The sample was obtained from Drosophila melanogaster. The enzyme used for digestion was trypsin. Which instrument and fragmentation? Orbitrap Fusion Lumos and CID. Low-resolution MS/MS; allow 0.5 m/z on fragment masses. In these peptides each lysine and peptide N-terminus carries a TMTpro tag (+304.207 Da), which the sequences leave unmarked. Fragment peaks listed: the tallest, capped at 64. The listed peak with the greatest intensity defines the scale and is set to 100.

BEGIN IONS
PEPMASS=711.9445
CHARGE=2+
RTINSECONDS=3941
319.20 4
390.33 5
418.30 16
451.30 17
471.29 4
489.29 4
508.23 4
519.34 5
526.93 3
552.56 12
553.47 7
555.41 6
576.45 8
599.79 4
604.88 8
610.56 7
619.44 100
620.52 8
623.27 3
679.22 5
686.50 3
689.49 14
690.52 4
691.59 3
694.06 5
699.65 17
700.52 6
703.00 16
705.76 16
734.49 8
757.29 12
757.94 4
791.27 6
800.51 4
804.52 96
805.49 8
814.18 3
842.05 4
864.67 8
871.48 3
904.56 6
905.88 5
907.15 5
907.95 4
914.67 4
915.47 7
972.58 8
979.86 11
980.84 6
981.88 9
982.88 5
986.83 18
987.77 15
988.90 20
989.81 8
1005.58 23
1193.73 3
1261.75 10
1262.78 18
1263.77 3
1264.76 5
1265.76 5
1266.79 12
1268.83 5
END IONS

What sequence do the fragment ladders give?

The precursor, m/z 711.9445 with charge state 2+, has neutral mass 1421.874 Da.

Start at 19.018 (water plus a proton) and follow the y series from the C-terminus:
y1 451.30: +432.28 = K(+304.21)
y3 619.44: +168.14 = possibly A + P
y4 734.49: +115.05 = D
y6 904.56: +170.07 = possibly A + V, or G + L/I
y7 1005.58: +101.02 = T
Whole peptide (MH+) minus the last y ion: 417.30 = L/I with the terminal +304.21

b series | from N-terminus | start H+ (1.007):
b1 418.30: +417.29 = L/I with the terminal +304.21
b2 519.34: +101.04 = T
b3 576.45: +57.11 = G
b4 689.49: +113.04 = L/I
b5 804.52: +115.03 = D
b7 972.58: +168.06 = possibly A + P
(MH+ - H2O) less the final b ion: 432.29 = K(+304.21)

Reading, N- to C-terminus: LTGLD<gap 168.06>K (unresolved stretches are given as masses). Any L could be I.

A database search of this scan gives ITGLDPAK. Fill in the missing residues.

- PA: calculated 168.090, observed 168.06
Peptide mass: 1421.874 Da (calculated).

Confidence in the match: high
Fragment assignments: 390.33 = a1, 418.30 = b1, 451.30 = y1, 519.34 = b2, 576.45 = b3, 619.44 = y3, 620.52 = y3 13C, 689.49 = b4, 690.52 = b4 13C, 703.00 = precursor-H2O++, 734.49 = y4, 804.52 = b5, 805.49 = b5 13C, 904.56 = y6, 972.58 = b7, 1005.58 = y7